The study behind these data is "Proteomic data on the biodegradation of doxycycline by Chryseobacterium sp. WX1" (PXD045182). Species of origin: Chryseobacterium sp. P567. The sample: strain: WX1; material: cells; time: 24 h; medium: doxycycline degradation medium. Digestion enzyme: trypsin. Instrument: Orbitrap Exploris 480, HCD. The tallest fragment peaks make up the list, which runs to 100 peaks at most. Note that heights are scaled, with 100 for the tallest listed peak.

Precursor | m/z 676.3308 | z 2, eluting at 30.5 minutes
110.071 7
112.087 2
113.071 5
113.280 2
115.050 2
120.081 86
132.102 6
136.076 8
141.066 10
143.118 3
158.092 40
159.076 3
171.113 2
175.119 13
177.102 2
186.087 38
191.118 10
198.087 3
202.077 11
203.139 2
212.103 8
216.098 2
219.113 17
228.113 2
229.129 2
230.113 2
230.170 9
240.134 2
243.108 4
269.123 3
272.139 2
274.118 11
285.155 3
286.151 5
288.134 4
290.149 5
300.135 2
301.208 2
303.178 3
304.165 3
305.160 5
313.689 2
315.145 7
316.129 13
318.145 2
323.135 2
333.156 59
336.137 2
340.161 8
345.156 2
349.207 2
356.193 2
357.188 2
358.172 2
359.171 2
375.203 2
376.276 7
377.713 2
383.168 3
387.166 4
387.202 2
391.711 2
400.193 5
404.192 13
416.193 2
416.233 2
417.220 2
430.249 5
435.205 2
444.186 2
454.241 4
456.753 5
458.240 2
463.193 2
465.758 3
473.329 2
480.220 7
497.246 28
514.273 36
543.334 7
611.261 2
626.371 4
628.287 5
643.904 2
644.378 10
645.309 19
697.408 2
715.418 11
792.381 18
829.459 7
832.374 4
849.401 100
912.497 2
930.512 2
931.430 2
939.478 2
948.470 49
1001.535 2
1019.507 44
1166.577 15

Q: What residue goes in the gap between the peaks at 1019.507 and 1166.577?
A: Difference 147.070, in line with phenylalanine (F) (residue mass 147.068).

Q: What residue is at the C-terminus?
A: Residue: arginine (R).

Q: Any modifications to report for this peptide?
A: No, nothing to report.

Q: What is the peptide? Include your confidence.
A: {"NAFAVGFMPNQR": "99%"}

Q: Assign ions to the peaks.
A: 175.119 [y1], 303.178 [y2], 417.220 [y3], 514.273 [y4], 645.309 [y5], 792.381 [y6], 849.401 [y7], 948.470 [y8], 1019.507 [y9], 1166.577 [y10], 186.087 [b2], 333.156 [b3], 404.192 [b4], 286.151 [y2-NH3], 400.193 [y3-NH3], 497.246 [y4-NH3], 628.287 [y5-NH3], 832.374 [y7-NH3], 315.145 [b3-H2O], 316.129 [b3-NH3], 387.166 [b4-NH3], 158.092 [a2], 305.160 [a3], 143.118 [int AV-CO], 171.113 [int AV], 191.118 [int AF-CO], 212.103 [int PN], 219.113 [int AF], 243.108 [int NQ], 290.149 [int AFA], 304.165 [int VGF], 336.137 [int GFM], 340.161 [int PNQ], 375.203 [int FAVG], 435.205 [int VGFM], 112.087 [imm(R-NH3)], 120.081 [imm(F)]

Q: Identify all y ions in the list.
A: y1, y2, y3, y4, y5, y6, y7, y8, y9 and y10.

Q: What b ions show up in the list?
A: b2, b3 and b4.

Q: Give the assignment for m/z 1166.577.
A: Ion y10 is the peak at m/z 1166.577: the last 10 residues (FAVGFMPNQR), charge 1+.